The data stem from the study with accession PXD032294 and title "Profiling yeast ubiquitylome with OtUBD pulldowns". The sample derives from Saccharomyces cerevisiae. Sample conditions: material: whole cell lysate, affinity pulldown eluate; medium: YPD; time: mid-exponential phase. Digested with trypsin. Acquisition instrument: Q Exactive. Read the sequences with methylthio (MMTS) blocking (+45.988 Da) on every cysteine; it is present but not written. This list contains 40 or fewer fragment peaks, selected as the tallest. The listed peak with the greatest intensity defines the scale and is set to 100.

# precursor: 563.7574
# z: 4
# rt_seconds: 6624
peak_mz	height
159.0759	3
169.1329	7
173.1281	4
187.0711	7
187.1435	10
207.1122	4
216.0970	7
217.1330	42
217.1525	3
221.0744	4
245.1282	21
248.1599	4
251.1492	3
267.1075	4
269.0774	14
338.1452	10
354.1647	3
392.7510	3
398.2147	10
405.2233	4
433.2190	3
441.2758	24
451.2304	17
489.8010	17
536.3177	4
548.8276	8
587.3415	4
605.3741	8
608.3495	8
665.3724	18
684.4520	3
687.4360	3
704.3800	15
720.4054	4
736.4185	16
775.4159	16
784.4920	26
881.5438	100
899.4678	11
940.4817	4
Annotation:
a2: 269.0774
y3: 398.2147
y5: 608.3495
y6: 665.3724
y7: 736.4185
y8: 899.4678
Ranking: {"FCEGTYHLAGPMYAGPLHNK": "90%"}
Monoisotopic mass: 2251.0013 Da | Intensity explained: 16% | Backbone bonds with an ion: 5 of 19 | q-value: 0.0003 | Source protein: tRNA (guanine(26)-N(2))-dimethyltransferase, mitochondrial (TRM1, P15565) | Location: 372-391 | Neutral mass: 2251.000 Da | Residues the ladder does not order: F1-M12, P16-L17, H18-K20